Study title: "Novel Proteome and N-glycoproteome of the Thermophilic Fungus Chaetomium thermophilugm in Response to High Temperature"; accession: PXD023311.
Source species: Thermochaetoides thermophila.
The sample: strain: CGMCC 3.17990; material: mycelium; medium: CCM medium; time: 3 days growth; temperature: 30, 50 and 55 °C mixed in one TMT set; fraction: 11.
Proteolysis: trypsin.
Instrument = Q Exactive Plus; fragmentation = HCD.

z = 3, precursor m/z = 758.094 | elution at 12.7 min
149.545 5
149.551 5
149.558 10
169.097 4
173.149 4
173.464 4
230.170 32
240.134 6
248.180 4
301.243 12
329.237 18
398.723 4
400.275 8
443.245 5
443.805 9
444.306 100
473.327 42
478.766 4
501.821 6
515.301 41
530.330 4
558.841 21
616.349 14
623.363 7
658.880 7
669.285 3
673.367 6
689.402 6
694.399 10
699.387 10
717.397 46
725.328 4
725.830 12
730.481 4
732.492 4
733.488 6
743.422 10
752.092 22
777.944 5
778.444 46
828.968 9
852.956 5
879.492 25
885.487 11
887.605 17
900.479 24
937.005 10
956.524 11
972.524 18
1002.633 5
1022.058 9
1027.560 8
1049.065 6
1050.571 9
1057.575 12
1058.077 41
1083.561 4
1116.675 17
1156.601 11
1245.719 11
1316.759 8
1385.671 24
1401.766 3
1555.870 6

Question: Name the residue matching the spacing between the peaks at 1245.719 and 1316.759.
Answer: They sit 71.040 apart, and that matches alanine (A) (residue mass 71.037).

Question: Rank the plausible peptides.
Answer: (tmt)-VADTTPAAAEGGN(deam)GK(tmt)PK(tmt)
Confidence in the match: very strong, 99%

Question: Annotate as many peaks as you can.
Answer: y2 = 473.327; y4 = 887.605; y4++ = 444.306; y5 = 1002.633; y5++ = 501.821; y6++ = 530.330; y7 = 1116.675; y7++ = 558.841; y8 = 1245.719; y8++ = 623.363; y9 = 1316.759; y9++ = 658.880; y10++ = 694.399; y12 = 1555.870; y12++ = 778.444; y13++ = 828.968; y14++ = 879.492; y15++ = 937.005; y16++ = 972.524; b1 = 329.237; b2 = 400.275; b3 = 515.301; b4 = 616.349; b5 = 717.397; b7 = 885.487; b8 = 956.524; b9 = 1027.560; b10 = 1156.601; b13 = 1385.671; b15++ = 900.479; b5-H2O = 699.387; a1 = 301.243; a5 = 689.402; precursor-H2O+++ = 752.092; internal PA = 169.097; internal PAA = 240.134; intact tag = 230.170

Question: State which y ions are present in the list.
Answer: y2, y4, y5, y6, y7, y8, y9, y10, y12, y13, y14, y15 and y16.

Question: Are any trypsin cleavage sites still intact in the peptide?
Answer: There are none.

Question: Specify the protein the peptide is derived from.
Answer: Putative tRNA-binding protein (CTHT_0035530, G0S6Y9, Chaetomium thermophilum), residues 173 to 189.

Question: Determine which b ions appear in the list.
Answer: b1, b2, b3, b4, b5, b7, b8, b9, b10, b13 and b15.